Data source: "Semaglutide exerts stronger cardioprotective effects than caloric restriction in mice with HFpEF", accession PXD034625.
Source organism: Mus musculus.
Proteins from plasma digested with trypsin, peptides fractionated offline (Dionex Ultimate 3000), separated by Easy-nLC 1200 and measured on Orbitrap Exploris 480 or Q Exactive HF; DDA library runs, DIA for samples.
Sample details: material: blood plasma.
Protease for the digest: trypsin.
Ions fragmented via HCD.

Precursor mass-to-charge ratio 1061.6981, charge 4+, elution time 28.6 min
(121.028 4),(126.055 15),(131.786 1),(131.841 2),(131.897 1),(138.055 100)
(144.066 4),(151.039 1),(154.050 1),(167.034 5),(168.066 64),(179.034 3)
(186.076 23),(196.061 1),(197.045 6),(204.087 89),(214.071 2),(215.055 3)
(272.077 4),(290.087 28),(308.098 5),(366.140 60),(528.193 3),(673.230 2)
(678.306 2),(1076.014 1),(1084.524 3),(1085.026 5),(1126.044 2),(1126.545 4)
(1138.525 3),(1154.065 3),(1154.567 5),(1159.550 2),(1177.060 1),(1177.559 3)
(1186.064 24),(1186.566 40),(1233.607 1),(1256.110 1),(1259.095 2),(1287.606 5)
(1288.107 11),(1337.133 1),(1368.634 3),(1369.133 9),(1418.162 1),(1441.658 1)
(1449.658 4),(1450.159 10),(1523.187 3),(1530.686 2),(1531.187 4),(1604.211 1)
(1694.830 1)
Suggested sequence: unknown
Precursor neutral mass: 4242.763 Da